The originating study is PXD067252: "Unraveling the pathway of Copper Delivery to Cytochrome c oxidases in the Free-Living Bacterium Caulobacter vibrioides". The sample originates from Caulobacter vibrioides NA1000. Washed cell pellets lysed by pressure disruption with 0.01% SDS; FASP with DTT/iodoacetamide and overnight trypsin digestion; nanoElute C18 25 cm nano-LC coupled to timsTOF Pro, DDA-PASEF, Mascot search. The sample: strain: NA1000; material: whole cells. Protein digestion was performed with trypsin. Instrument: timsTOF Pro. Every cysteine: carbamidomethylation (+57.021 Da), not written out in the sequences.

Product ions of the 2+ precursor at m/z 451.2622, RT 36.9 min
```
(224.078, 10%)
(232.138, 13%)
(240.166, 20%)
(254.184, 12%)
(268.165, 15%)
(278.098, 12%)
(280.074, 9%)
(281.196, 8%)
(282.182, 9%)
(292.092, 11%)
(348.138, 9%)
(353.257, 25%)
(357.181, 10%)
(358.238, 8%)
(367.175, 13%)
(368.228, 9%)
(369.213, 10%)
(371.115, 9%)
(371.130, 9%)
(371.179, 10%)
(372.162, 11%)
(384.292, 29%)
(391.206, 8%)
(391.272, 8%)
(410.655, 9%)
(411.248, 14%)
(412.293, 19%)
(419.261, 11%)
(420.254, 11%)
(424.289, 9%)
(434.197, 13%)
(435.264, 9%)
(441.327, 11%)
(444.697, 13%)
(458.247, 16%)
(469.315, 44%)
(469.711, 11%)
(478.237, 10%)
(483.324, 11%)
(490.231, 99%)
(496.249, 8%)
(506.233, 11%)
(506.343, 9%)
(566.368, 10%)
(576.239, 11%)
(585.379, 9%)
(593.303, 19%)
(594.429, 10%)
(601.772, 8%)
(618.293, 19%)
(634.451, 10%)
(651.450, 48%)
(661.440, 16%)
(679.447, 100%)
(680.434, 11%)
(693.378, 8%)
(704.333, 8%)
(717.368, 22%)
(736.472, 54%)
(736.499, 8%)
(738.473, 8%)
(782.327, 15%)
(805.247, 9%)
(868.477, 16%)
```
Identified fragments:
m/z 268.165: int. LGP
m/z 281.196: b3-H2O
m/z 282.182: b3-NH3
m/z 369.213: y4-CH4SO
m/z 412.293: b4
m/z 419.261: p-CH4SO^2
m/z 469.315: b5
m/z 490.231: y5
m/z 566.368: b6
m/z 661.440: b7-H2O
m/z 679.447: b7
m/z 736.472: b8
Leading candidate: KGLLGPLGM[+15.9949] [0.99]
Elemental formula: C40H72N10O11S
Matched intensity: 38%
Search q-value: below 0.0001
Species: Caulobacter vibrioides
Stretches of unproven order: K1-L4